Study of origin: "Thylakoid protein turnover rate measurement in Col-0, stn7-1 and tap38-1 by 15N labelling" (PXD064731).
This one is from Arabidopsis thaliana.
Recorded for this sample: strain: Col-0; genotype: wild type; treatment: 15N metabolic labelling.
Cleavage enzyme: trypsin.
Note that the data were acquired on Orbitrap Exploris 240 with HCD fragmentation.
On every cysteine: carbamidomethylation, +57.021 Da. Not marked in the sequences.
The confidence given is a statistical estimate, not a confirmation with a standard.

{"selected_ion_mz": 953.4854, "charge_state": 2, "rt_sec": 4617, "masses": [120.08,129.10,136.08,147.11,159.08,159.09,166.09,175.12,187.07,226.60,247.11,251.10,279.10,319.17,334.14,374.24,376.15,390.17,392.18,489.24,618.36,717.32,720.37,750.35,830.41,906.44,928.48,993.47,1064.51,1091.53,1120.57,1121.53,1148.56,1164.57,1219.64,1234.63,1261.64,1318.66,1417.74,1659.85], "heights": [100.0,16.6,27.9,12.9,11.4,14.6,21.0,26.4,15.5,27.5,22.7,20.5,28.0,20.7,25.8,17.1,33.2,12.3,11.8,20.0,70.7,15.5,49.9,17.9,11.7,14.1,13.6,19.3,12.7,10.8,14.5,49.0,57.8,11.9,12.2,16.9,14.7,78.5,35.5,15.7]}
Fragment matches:
mz,ion
175.12,y1 +R
928.48,y7
1091.53,y8 +Y
1148.56,y9 +G
1261.64,y10 +L
1318.66,y11 +G
1417.74,y12 +V
1659.85,y14 +EL
247.11,b2 +VM(ox)
376.15,b3 +E
489.24,b4 +L
159.08,internal TG
390.17,internal M(ox)EL
120.08,Imm-F
136.08,Imm-Y
159.09,Imm-W
Rank 1: VM(ox)ELVGLGYTGWFVYR (prob. 99%)
Molecular formula: C91H132N20O23S | Monoisotopic mass: 1904.9495 Da | Precursor error: +3.5 ppm | Intensity explained: 48% | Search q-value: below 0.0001 | Residues whose order the peaks leave open: V1-M2, T10-Y15